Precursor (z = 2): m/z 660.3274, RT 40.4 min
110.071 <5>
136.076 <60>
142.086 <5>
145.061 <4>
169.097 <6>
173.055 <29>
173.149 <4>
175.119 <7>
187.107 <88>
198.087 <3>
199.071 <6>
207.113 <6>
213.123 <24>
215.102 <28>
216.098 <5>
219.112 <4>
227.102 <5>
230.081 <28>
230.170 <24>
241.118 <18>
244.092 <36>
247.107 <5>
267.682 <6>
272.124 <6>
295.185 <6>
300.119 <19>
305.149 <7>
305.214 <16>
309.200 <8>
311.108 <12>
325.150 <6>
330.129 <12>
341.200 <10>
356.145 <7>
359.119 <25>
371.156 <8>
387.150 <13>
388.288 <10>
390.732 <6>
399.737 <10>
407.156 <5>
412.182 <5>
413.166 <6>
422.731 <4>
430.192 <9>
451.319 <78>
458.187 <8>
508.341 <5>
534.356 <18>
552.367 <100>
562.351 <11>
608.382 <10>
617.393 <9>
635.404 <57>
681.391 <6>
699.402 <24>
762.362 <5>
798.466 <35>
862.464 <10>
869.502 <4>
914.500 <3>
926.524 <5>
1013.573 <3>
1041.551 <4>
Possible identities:
#1 DVDGAYM(ox)TK(tmtpro)	secure
Modified residues: oxidation on M7 and a TMTpro tag on K9; Elemental formula: C50[13C]7H91N11[15N]2O20S; Calculated mass: 1318.6400 Da; Share of listed intensity explained: 66%; Backbone bonds with an ion: 7 of 8; Precursor neutral mass: 1318.640 Da; Order taken from the database: D1-V2
Marked peaks:
451.319 → y1
552.367 → y2
699.402 → y3
862.464 → y4
215.102 → b2
330.129 → b3
387.150 → b4
458.187 → b5
534.356 → y2-H2O
635.404 → y3-CH4SO
681.391 → y3-H2O
798.466 → y4-CH4SO
422.731 → y4-H2O 2+
869.502 → y5-CH4SO
926.524 → y6-CH4SO
1041.551 → y7-CH4SO
187.107 → a2
430.192 → a5
145.061 → int(DG-CO)
173.055 → int(DG)
244.092 → int(DGA)
272.124 → int(VDG)
311.108 → int(YM(ox))
407.156 → int(DGAY)
136.076 → imm Y
305.214 → tag ion

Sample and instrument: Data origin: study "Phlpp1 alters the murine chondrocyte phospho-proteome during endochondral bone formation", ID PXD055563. Sampled organism(s): Mus musculus. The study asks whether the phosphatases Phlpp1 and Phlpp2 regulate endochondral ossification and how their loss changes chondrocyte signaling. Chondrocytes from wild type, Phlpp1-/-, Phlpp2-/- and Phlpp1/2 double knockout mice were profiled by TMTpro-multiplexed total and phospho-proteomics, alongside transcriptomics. Recorded for this sample: material: chondrocytes; extract: total protein (unenriched); fraction: 09. Enzyme used for proteolysis: trypsin. Mass spectrometer used: Orbitrap Fusion Lumos.